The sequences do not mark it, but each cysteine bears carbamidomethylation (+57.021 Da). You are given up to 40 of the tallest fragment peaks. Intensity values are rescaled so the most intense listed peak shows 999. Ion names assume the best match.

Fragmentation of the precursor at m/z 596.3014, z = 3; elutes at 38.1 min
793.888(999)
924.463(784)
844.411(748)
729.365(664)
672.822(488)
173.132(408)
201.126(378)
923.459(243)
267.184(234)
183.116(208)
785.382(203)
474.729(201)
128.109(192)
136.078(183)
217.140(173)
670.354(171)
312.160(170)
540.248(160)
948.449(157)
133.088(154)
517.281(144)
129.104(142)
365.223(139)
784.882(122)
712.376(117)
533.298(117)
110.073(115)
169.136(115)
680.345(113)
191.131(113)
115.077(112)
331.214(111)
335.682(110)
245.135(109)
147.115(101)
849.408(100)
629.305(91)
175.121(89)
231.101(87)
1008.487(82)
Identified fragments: 175.121 -> y1+ +R, 331.214 -> y3+ +VG, 517.281 -> y5+ +GE, 680.345 -> y6+ +Y, 629.305 -> y10++, 672.822 -> y11++ +S, 729.365 -> y12++ +L, 793.888 -> y13++ +E, 844.411 -> y14++ +T, 201.126 -> b2+ +VT, 784.882 -> y13-H2O++, 183.116 -> b2-H2O+, 312.160 -> b3-H2O+, 173.132 -> a2+, 231.101 -> int TE, 136.078 -> imm(Y)
Candidates:
#1 VTELSERYEYGEVGR [99%]
Molecular formula: C77H119N21O28 | Precursor error: +16.2 ppm | Bond coverage: 9 of 14 | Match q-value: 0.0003 | Organism: Brochothrix thermosphacta
Probable co-eluting peptide: LMYDHGMIGR (2+, m/z 596.79): 245.135 -> b2+, 533.298 -> y5+, 670.354 -> y6+, 785.382 -> y7+, 948.449 -> y8+

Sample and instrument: Recorded for this sample: material: bacterial cells; medium: meat simulation medium; time: exponential growth phase. Proteins were cut into peptides with trypsin. MS instrument: Q Exactive HF-X | fragmentation: HCD.